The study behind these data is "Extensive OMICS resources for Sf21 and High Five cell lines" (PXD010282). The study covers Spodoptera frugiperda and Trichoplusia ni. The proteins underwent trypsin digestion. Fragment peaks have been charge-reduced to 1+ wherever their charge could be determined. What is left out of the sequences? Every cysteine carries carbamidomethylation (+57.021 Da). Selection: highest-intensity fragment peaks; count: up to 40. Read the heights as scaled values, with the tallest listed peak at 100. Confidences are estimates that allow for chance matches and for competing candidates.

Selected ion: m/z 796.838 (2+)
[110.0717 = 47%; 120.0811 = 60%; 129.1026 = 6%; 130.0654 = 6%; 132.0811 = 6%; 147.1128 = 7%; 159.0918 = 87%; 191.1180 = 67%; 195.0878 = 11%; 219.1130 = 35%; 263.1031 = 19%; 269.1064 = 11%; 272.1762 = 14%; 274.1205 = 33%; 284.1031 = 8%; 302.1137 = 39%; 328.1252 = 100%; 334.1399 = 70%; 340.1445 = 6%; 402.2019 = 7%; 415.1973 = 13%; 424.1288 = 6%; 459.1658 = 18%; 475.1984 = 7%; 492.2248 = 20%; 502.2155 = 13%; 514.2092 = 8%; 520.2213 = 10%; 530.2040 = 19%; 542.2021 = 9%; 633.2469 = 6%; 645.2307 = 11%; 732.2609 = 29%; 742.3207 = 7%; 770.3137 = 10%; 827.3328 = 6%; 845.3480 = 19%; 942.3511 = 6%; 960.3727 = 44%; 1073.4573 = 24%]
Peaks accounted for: imm. H at 110.07 | imm. F at 120.08 | imm. W at 159.09 | a2 at 191.12 | internal-HG at 195.09 | b2 at 219.11 | internal-FD at 263.10 | internal-MH at 269.11 | internal-DW-CO at 274.12 | internal-DW at 302.11 | y3 at 328.13 | b3 at 334.14 | internal-AMH at 340.14 | internal-DWI at 415.20 | y4 at 459.17 | a4 at 492.22 | b4 at 520.22 | y5 at 530.20 | y6 at 645.23 | y7 at 732.26 | y8-H2O at 827.33 | y8 at 845.35 | y9 at 960.37 | y10 at 1073.46
Match: AFDWIDISDAMHGD
Probability: 0.99
Calculated mass: 1591.6613 Da | Matched intensity: 86% | From protein: Ribonuclease H2 subunit C (LOC118281140, A0A9R0EZY0) | Observed mass: 1591.661 Da | Order not fixed by the main ion series: A1-F2, H12-D14